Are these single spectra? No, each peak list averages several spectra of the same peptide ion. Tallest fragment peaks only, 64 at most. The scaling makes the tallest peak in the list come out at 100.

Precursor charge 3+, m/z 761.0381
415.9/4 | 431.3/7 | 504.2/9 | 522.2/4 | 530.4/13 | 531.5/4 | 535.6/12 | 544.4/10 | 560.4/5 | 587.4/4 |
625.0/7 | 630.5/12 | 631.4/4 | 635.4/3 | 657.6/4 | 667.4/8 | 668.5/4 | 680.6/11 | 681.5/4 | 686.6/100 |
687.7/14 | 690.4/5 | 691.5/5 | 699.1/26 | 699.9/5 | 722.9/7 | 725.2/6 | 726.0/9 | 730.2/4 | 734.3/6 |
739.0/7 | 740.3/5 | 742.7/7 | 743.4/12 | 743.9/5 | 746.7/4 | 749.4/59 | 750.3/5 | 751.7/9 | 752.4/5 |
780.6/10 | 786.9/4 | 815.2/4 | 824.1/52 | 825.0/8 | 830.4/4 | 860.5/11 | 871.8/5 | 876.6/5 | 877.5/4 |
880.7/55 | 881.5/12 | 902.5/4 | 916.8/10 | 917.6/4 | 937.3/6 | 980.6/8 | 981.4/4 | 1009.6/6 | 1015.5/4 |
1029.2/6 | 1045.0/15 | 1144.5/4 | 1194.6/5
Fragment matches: 530.4: y5, 667.4: y6, 830.4: y7, 544.4: y9++, 630.5: y11++, 699.1: y12++, 780.6: y13++, 824.1: y14++, 880.7: y15++, 980.6: y17++, 1029.2: y18++, 686.6: y18+++, 522.2: b5, 635.4: b6, 1194.6: b11, 876.6: b15++, 504.2: b5-H2O, 1045.0: b19-H2O++, 531.5: y5 13C, 668.5: y6 13C
Peptide call: Q[Gln->pyro-Glu]IPSILSYHGDQEYHGVQAR, high, 99%
Formula: C101H149N29O32 | Monoisotopic mass: 2280.0923 Da | Matched intensity: 52% | Backbone bonds with an ion: 11 of 19 | Protein: Heat shock protein 70 homolog C57A7.12 (SPAC57A7.12, P87142) | Residues the ladder does not order: Q1-I2, S4-I5, G10-D11, Q12-E13, G16-R20

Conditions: Sample organism: Schizosaccharomyces pombe. Spectra were acquired by CID fragmentation. Fragment masses are of low resolution, good to about 0.5 m/z.